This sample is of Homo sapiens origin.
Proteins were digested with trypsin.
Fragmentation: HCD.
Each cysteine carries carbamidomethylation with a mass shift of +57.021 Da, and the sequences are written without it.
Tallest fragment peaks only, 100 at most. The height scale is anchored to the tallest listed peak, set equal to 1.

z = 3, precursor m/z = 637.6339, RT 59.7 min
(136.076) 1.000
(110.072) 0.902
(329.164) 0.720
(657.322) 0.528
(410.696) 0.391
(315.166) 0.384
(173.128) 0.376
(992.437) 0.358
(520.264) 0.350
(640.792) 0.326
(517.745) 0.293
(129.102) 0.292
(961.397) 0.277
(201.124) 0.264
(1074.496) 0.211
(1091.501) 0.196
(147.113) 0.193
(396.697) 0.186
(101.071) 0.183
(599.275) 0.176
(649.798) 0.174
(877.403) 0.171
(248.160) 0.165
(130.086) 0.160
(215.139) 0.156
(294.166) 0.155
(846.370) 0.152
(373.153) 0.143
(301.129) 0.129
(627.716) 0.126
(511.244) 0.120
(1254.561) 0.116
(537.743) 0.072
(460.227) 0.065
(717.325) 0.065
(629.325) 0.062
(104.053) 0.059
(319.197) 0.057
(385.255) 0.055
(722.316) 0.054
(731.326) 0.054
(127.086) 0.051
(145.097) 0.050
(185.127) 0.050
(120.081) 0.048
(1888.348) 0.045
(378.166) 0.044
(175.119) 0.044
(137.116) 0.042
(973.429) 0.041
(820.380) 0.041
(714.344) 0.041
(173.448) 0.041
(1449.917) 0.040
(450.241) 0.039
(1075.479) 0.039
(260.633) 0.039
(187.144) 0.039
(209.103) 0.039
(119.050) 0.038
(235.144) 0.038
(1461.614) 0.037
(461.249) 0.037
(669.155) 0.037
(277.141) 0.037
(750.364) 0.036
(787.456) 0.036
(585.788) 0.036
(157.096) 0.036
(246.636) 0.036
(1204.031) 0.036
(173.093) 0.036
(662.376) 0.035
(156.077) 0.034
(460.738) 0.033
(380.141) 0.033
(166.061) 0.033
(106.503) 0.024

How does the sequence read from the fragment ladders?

Precursor at m/z 637.6339 and 3+, hence neutral mass 1909.880 Da.

y series, C-terminal end first, starting from the mass of water plus a proton (19.018):
y1 147.113: +128.095 = K
y2 248.160: +101.047 = T
y3 319.197: +71.037 = A
y4 450.241: +131.044 = M
y6 714.344: +264.103 = tentatively T + Y, order unknown
y7 877.403: +163.059 = Y
y8 992.437: +115.034 = D
y9 1091.501: +99.064 = V
y10 1254.561: +163.060 = Y
From the end of the y ladder to the whole peptide (MH+): 656.33 = a gap (residues unknown)

In the b series, reading runs from the N-terminus and begins at a proton (1.007):
b2 294.166: +293.159 = tentatively H + R, order unknown
b4 520.264: +226.098 = tentatively E + P, order unknown
b5 657.322: +137.058 = H
b6 820.380: +163.058 = Y

That gives [293.159][226.098]HYVDY[264.103]MATK; these steps do not settle the rest.

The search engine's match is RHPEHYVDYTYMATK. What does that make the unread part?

RH weighs 293.160, for the gap of 293.159.
PE weighs 226.095, for the gap of 226.098.
TY weighs 264.111, for the gap of 264.103.
Total: 1909.878 Da calculated, 1909.880 Da from the precursor.

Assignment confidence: 0.99
Peaks accounted for: y1 = 147.113 | y2 = 248.160 | y3 = 319.197 | y4 = 450.241 | y6 = 714.344 | y7 = 877.403 | y8 = 992.437 | y9 = 1091.501 | y10 = 1254.561 | b2 = 294.166 | b4 = 520.264 | b4²⁺ = 260.633 | b5 = 657.322 | b5²⁺ = 329.164 | b6 = 820.380 | b6²⁺ = 410.696 | b7²⁺ = 460.227 | b8²⁺ = 517.745 | b9²⁺ = 599.275 | b10²⁺ = 649.798 | b11²⁺ = 731.326 | y1-H2O = 129.102 | y1-NH3 = 130.086 | y9-NH3 = 1074.496 | y9-NH3²⁺ = 537.743 | b2-NH3 = 277.141 | b10-H2O²⁺ = 640.792 | b11-H2O²⁺ = 722.316 | a5 = 629.325 | int AT-CO = 145.097 | int AT = 173.093 | int HY = 301.129 | int YVD = 378.166 | M immonium = 104.053 | H immonium = 110.072 | Y immonium = 136.076